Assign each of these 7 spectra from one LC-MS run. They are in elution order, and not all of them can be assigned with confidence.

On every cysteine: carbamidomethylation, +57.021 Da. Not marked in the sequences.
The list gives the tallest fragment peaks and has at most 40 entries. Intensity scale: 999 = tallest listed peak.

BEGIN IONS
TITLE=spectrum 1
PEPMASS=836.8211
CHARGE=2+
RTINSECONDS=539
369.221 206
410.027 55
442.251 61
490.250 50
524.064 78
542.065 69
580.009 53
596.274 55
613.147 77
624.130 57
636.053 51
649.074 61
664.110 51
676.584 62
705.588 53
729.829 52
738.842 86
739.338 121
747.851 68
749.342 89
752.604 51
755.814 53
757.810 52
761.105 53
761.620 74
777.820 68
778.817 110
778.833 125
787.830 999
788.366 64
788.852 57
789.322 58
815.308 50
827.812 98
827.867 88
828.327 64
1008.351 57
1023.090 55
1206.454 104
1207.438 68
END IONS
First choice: TPS[+79.9663]RHSCSGSS[+79.9663]PPR (very weak, 10%); else T[+79.9663]PSRHSCSGSS[+79.9663]PPR (very weak, 10%); else TPSRHS[+79.9663]CSGSS[+79.9663]PPR (very weak, 10%); else TPSRHSCS[+79.9663]GSS[+79.9663]PPR (very weak, 10%); else other (weak, 60%)
The doubt is over which residue is modified.
Neutral mass: 1671.628 Da
Interpreted peaks (best match):
369.221: y3
787.830: p-98(2+)
827.812: p-18(2+)
1206.454: b11-98

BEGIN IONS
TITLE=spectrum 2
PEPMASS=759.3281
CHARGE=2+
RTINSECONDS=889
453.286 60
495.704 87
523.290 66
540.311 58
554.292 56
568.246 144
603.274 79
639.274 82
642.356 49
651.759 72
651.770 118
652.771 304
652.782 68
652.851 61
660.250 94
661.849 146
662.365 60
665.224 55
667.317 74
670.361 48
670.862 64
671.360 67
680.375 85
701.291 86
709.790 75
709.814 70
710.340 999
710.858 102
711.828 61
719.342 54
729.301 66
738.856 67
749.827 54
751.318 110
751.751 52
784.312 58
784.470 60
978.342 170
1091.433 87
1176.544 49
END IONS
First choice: SKPNLPSES[+79.9663]RS[+79.9663]R (weak, 40%); else SKPNLPS[+79.9663]ESRS[+79.9663]R (very weak, 30%); else SKPNLPS[+79.9663]ES[+79.9663]RSR (very weak, 20%)
The doubt is over which residue is modified.
Neutral mass: 1516.642 Da
Interpreted peaks (best match):
453.286: KPNL internal
523.290: b5-17
540.311: b5
651.770: y10(2+)
665.224: y4
710.340: p-98(2+)
978.342: y7
1091.433: y8
1176.544: b10

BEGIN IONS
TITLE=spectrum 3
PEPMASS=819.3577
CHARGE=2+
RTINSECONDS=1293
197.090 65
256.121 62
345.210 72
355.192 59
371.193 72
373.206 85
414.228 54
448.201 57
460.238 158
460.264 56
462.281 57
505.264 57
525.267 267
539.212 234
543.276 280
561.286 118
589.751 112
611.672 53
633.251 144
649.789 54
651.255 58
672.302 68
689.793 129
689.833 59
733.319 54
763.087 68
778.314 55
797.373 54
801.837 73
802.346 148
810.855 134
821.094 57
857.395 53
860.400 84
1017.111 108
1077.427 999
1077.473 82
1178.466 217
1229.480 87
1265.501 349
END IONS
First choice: ATSISTPSDSY[+79.9663]SSVR (strong, 90%)
Precursor error: +1.6 ppm; Neutral mass: 1636.701 Da
Interpreted peaks:
345.210: a4
355.192: b4-18
373.206: b4
460.238: b5
539.212: y9(2+)
543.276: b6-18
561.286: b6
589.751: y10(2+)
633.251: y11(2+)
689.793: y12(2+)
733.319: y13(2+)
778.314: y6
810.855: p-17(2+)
860.400: b9
1077.427: y9
1178.466: y10
1265.501: y11

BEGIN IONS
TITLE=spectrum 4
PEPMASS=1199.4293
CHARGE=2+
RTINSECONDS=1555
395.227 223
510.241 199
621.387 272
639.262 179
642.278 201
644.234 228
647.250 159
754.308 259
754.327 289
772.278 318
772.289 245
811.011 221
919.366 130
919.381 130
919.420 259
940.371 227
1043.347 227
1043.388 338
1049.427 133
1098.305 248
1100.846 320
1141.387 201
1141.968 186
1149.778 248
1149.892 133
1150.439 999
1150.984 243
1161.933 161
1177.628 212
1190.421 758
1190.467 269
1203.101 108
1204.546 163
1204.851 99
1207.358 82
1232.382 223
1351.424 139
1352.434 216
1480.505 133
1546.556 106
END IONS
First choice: VVDY[+79.9663]SQFQES[+79.9663]DDADEDYGR (strong, 90%); else VVDYS[+79.9663]QFQES[+79.9663]DDADEDYGR (very weak, 10%)
The doubt is over which residue is modified.
Precursor error: +3.4 ppm; Neutral mass: 2396.844 Da
Interpreted peaks (best match):
510.241: y4
639.262: y5
644.234: b5
754.308: y6
772.289: b6
919.366: b7
940.371: y8
1141.387: y18-17(2+)
1149.892: y18(2+)
1150.439: p-98(2+)
1190.421: p-18(2+)
1351.424: y11
1352.434: y11 iso1
1546.556: b13-98

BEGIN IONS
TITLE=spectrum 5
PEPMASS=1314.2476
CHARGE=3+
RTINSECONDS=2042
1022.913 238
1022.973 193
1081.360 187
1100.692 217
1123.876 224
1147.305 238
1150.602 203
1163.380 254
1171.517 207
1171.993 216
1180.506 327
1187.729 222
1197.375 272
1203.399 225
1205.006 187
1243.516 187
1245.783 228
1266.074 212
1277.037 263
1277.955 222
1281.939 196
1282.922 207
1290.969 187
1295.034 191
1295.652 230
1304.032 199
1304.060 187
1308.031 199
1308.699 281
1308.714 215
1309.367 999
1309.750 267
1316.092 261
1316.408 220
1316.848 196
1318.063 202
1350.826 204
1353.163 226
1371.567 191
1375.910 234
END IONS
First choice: VQGEAVSNIQENTQTPTVQEESEEEEVDET[+79.9663]GVEVK (very weak, 35%); else VQGEAVSNIQENTQTPTVQEES[+79.9663]EEEEVDETGVEVK (very weak, 10%); else VQGEAVSNIQENTQT[+79.9663]PTVQEESEEEEVDETGVEVK (very weak, 10%); else other (weak, 45%)
The doubt is over which residue is modified.
Neutral mass: 3939.721 Da
Interpreted peaks (best match):
1022.913: y17(2+)
1171.517: y20(2+)
1277.037: y22-18(2+)

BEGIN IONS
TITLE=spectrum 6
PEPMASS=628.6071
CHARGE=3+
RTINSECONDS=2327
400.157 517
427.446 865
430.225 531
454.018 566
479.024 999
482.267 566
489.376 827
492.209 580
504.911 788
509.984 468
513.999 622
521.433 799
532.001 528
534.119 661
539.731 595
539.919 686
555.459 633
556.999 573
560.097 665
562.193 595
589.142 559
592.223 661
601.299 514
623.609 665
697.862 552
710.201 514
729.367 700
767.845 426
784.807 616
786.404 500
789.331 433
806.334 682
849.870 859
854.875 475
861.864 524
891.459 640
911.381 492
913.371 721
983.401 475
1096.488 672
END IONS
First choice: WDEMNILATY[+79.9663]HPADK (strong, 85%); else other (very weak, 15%)
Precursor error: +1.8 ppm; Neutral mass: 1882.799 Da
Interpreted peaks:
430.225: y4
539.731: y9-17(2+)
562.193: b4
789.331: b6
911.381: y7

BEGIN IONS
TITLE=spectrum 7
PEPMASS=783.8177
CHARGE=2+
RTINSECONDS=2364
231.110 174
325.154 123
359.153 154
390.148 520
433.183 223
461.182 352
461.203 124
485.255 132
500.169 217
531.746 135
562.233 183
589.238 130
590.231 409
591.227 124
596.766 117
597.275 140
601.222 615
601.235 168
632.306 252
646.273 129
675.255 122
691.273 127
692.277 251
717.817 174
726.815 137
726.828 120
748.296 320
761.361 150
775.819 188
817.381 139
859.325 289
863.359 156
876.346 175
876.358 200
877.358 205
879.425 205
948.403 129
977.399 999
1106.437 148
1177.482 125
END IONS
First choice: [-17.0265]-QFMAETQFTS[+79.9663]GEK (strong, 90%); else [-17.0265]-QFMAETQFT[+79.9663]SGEK (very weak, 10%)
The doubt is over which residue is modified.
Precursor error: +6.3 ppm; Neutral mass: 1565.621 Da
Interpreted peaks (best match):
231.110: a2
359.153: ETQ internal
390.148: b3
461.182: b4
500.169: y4
562.233: a5
589.238: y10(2+)
590.231: b5
601.222: y5
691.273: b6
748.296: y6
859.325: y7-17
876.346: y7
879.425: y8-98
948.403: b8-18
977.399: y8
1106.437: y9
1177.482: y10

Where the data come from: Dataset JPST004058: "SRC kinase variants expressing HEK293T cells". This one is from Homo sapiens. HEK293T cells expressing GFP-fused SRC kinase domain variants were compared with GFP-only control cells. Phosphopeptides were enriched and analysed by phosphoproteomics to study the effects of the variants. Cleaved with trypsin.